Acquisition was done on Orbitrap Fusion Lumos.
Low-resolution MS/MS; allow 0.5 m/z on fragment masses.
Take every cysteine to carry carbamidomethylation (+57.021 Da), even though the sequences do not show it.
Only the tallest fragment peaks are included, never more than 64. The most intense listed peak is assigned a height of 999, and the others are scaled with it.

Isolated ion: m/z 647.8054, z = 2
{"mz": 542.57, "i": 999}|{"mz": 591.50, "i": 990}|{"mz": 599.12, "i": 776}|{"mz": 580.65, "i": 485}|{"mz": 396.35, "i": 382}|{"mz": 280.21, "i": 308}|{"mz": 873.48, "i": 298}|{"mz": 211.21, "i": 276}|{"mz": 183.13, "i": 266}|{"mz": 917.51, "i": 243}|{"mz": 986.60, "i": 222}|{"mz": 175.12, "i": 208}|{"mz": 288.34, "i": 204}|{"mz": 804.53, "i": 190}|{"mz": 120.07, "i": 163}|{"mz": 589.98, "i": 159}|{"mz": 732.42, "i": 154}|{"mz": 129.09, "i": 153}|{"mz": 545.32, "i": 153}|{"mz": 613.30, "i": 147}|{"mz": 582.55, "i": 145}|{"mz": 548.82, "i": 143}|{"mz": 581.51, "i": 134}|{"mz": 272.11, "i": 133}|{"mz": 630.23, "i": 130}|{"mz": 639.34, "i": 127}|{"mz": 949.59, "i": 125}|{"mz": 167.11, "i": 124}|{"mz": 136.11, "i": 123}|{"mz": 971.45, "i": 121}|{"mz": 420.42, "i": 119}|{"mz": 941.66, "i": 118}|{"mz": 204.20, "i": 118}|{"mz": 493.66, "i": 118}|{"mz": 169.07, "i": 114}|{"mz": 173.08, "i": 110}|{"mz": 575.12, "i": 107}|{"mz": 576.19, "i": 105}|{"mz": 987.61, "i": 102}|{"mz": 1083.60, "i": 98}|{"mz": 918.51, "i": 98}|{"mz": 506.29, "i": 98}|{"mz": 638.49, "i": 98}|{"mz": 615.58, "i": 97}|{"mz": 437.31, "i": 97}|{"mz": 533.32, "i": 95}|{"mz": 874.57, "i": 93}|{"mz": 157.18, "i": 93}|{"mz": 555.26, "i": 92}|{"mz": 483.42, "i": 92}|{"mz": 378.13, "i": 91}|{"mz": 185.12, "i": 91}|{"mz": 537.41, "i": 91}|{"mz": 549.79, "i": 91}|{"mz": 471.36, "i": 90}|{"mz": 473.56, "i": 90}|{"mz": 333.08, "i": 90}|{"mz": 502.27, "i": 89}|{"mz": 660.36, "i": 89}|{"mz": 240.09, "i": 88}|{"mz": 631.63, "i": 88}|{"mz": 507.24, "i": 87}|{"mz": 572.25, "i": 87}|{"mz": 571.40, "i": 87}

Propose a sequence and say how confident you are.
IPS[Phospho]ATDLIDNR
Est. probability: 90%
Runners-up: IPSAT[Phospho]DLIDNR [5%]

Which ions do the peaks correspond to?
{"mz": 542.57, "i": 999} [y10-H3PO4²⁺ or y9²⁺]|{"mz": 591.50, "i": 990} [y10²⁺]|{"mz": 599.12, "i": 776} [precursor-H3PO4²⁺]|{"mz": 580.65, "i": 485} [n/a]|{"mz": 396.35, "i": 382} [n/a]|{"mz": 280.21, "i": 308} [b3-H3PO4]|{"mz": 873.48, "i": 298} [b8-H2O]|{"mz": 211.21, "i": 276} [b2]|{"mz": 183.13, "i": 266} [a2]|{"mz": 917.51, "i": 243} [y8]|{"mz": 986.60, "i": 222} [y9-H3PO4]|{"mz": 175.12, "i": 208} [y1]|{"mz": 288.34, "i": 204} [n/a]|{"mz": 804.53, "i": 190} [n/a]|{"mz": 120.07, "i": 163} [n/a]|{"mz": 589.98, "i": 159} [n/a]|{"mz": 732.42, "i": 154} [n/a]|{"mz": 129.09, "i": 153} [n/a]|{"mz": 545.32, "i": 153} [n/a]|{"mz": 613.30, "i": 147} [y5-NH3]|{"mz": 582.55, "i": 145} [n/a]|{"mz": 548.82, "i": 143} [n/a]|{"mz": 581.51, "i": 134} [n/a]|{"mz": 272.11, "i": 133} [y2-NH3]|{"mz": 630.23, "i": 130} [y5]|{"mz": 639.34, "i": 127} [n/a]|{"mz": 949.59, "i": 125} [n/a]|{"mz": 167.11, "i": 124} [n/a]|{"mz": 136.11, "i": 123} [n/a]|{"mz": 971.45, "i": 121} [n/a]|{"mz": 420.42, "i": 119} [n/a]|{"mz": 941.66, "i": 118} [n/a]|{"mz": 204.20, "i": 118} [n/a]|{"mz": 493.66, "i": 118} [n/a]|{"mz": 169.07, "i": 114} [n/a]|{"mz": 173.08, "i": 110} [n/a]|{"mz": 575.12, "i": 107} [n/a]|{"mz": 576.19, "i": 105} [n/a]|{"mz": 987.61, "i": 102} [y9-H3PO4 M+1]|{"mz": 1083.60, "i": 98} [y10-H3PO4]|{"mz": 918.51, "i": 98} [y8 M+1]|{"mz": 506.29, "i": 98} [n/a]|{"mz": 638.49, "i": 98} [n/a]|{"mz": 615.58, "i": 97} [n/a]|{"mz": 437.31, "i": 97} [n/a]|{"mz": 533.32, "i": 95} [n/a]|{"mz": 874.57, "i": 93} [b8-H2O M+1]|{"mz": 157.18, "i": 93} [y1-H2O]|{"mz": 555.26, "i": 92} [n/a]|{"mz": 483.42, "i": 92} [n/a]|{"mz": 378.13, "i": 91} [b3]|{"mz": 185.12, "i": 91} [n/a]|{"mz": 537.41, "i": 91} [n/a]|{"mz": 549.79, "i": 91} [n/a]|{"mz": 471.36, "i": 90} [n/a]|{"mz": 473.56, "i": 90} [n/a]|{"mz": 333.08, "i": 90} [n/a]|{"mz": 502.27, "i": 89} [n/a]|{"mz": 660.36, "i": 89} [n/a]|{"mz": 240.09, "i": 88} [n/a]|{"mz": 631.63, "i": 88} [n/a]|{"mz": 507.24, "i": 87} [n/a]|{"mz": 572.25, "i": 87} [n/a]|{"mz": 571.40, "i": 87} [n/a]

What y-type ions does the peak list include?
y1, y5, y8 and y10.

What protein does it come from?
Leucine-rich repeat-containing protein 27 (LRRC27, Q9C0I9), residues 395 to 405.